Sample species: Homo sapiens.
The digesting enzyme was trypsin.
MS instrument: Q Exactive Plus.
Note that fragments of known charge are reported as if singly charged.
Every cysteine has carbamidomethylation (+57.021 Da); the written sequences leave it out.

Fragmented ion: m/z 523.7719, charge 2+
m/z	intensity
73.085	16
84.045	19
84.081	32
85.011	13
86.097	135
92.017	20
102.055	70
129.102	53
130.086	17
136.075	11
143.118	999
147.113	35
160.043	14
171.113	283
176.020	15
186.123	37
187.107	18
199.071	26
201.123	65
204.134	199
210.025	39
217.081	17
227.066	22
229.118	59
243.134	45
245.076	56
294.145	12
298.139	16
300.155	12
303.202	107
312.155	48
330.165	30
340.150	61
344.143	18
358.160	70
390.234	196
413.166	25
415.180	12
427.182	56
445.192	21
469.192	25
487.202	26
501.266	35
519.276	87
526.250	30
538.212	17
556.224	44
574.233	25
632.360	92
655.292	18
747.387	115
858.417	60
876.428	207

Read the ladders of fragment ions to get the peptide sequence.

Given a precursor m/z of 523.7719 and a charge of 2+, the neutral mass equals 1045.529 Da.

Reading the y ions from the C-terminus, with water plus a proton (19.018) as the start:
y1 147.113: +128.095 = K
y2 204.134: +57.021 = G
y3 303.202: +99.068 = V
y4 390.234: +87.032 = S
y5 519.276: +129.042 = E
y6 632.360: +113.084 = L/I
y7 747.387: +115.027 = D
y8 876.428: +129.041 = E
Last y -> MH+ (whole peptide): 170.11 = a gap, perhaps A + V, or G + L/I

b series | from N-terminus | start H+ (1.007):
b2 171.113: +170.106 = a gap, perhaps A + V, or G + L/I
b3 300.155: +129.042 = E
b4 415.180: +115.025 = D

Reading, N- to C-terminus: {170.106}EDLESVGK (unresolved stretches are given as masses). L stands for leucine or isoleucine, which have the same mass.

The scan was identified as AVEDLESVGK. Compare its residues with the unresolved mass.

The gap of 170.106 is AV, calculated 170.106.
The peptide's calculated mass is 1045.529 Da.

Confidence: 0.99
Ions assigned: 147.113: y1+ | 204.134: y2+ | 303.202: y3+ | 390.234: y4+ | 519.276: y5+ | 632.360: y6+ | 747.387: y7+ | 876.428: y8+ | 171.113: b2+ | 300.155: b3+ | 415.180: b4+ | 129.102: y1-H2O+ | 130.086: y1-NH3+ | 186.123: y2-H2O+ | 187.107: y2-NH3+ | 501.266: y5-H2O+ | 858.417: y8-H2O+ | 143.118: a2+ | 199.071: int. ES-H2O | 201.123: int. VE-CO | 217.081: int. ES | 227.066: int. ED-H2O | 229.118: int. VE | 243.134: int. LE | 245.076: int. ED | 312.155: int. LES-H2O | 330.165: int. LES | 340.150: int. EDL-H2O | 344.143: int. VED | 358.160: int. EDL | 445.192: int. DLES | 487.202: int. EDLE | 84.045: immonium E-H2O | 84.081: immonium K-NH3 | 86.097: immonium L/I | 102.055: immonium E